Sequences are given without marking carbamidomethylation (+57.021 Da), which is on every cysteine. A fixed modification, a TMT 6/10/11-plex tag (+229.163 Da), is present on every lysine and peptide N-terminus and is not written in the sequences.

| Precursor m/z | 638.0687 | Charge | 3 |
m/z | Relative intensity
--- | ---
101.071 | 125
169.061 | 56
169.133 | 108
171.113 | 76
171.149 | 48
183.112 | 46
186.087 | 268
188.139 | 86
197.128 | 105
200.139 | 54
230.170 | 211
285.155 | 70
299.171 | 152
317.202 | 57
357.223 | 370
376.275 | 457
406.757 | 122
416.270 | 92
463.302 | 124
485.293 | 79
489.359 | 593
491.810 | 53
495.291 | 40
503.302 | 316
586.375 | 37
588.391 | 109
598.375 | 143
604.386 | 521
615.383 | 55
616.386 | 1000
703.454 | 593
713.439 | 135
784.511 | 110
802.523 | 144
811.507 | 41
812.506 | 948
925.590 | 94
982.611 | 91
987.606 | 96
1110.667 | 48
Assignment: SVSLPVIGQVVDLK (high)
Chemical formula: C82[13C]8H156N18[15N]2O24
Theoretical neutral mass: 1911.1810 Da
Precursor mass error: +1.7 ppm
Share of listed intensity explained: 87%
Bond coverage: 13 of 13
Observed mass: 1911.184 Da
Stretches of unproven order: none
Fragment ions:
376.275  y1
489.359  y2
604.386  y3
703.454  y4
802.523  y5
987.606  y7
317.202  b1
416.270  b2
503.302  b3
616.386  b4
713.439  b5
812.506  b6
925.590  b7
982.611  b8
1110.667  b9
586.375  y3-H2O
784.511  y5-H2O
485.293  b3-H2O
598.375  b4-H2O
588.391  a4
169.133  internal PV-CO
171.113  internal IG
186.087  internal GQ
197.128  internal PV
285.155  internal GQV
299.171  internal IGQ
495.291  internal PVIGQ
101.071  immonium Q
230.170  intact tag

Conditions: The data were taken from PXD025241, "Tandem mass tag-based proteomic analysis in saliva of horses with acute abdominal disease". The sample comes from Equus caballus. The study asks how the salivary proteome of horses changes with acute abdominal disease, to find possible biomarkers. Saliva from diseased horses and healthy horses was labelled with TMT 6-plex and run in multiplexed sets, each containing a pooled internal standard. Conditions of this sample: material: saliva; mixed conditions: acute abdominal disease and healthy horses with pooled internal standard. For digestion, trypsin was used. Instrument = Q Exactive Plus.